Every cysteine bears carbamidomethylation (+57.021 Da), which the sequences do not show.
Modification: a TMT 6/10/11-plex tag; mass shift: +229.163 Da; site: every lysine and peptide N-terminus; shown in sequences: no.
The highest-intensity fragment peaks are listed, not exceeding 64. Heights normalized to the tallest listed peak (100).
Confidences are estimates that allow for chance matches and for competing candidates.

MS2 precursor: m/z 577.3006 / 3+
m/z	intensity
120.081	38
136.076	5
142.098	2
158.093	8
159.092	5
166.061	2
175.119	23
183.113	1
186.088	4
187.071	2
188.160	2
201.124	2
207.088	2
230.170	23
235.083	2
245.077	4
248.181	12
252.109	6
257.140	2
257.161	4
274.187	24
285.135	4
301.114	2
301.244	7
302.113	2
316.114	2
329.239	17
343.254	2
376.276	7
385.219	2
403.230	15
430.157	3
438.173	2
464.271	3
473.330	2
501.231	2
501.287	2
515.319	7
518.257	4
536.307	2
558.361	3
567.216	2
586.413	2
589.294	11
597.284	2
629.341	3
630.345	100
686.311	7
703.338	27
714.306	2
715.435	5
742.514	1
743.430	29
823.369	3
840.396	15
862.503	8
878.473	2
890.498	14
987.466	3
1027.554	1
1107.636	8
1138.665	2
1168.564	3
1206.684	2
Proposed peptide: VWDLFHNADEVR (0.99)
Precursor error: +0.8 ppm
Intensity explained: 84%
Explained peaks:
175.119 → y1+
274.187 → y2+
403.230 → y3+
518.257 → y4+
589.294 → y5+
703.338 → y6+
840.396 → y7+
987.466 → y8+
329.239 → b1+
515.319 → b2+
630.345 → b3+
743.430 → b4+
890.498 → b5+
1027.554 → b6+
158.093 → y1-NH3+
257.161 → y2-NH3+
385.219 → y3-H2O+
501.231 → y4-NH3+
686.311 → y6-NH3+
823.369 → y7-NH3+
301.244 → a1+
715.435 → a4+
862.503 → a5+
186.088 → internal NA
187.071 → internal AD
245.077 → internal DE
252.109 → internal HN
257.140 → internal FH-CO
285.135 → internal FH
301.114 → internal NAD
302.113 → internal WD
316.114 → internal ADE
430.157 → internal NADE
438.173 → internal HNAD
120.081 → immonium F
159.092 → immonium W
230.170 → intact tag

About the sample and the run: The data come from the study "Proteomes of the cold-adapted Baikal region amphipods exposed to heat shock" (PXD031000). Whole animals (pooled for small species); reduction with TCEP, alkylation with IAA, trypsin digestion and TMT 10-plex labelling on SP3 beads; nano-UPLC C18 150-min gradient, chip-based ESI, Q Exactive HCD. Sample details: organism: Eulimnogammarus verrucosus; material: whole body; mixed conditions: heat shock (24.6 °C, 24 h), control 6 °C before and after exposition, pooled reference. Protease for the digest: trypsin. Instrument | Q Exactive. Peaks come from MaxQuant's processed lists, in which most multiply charged fragments are given as 1+.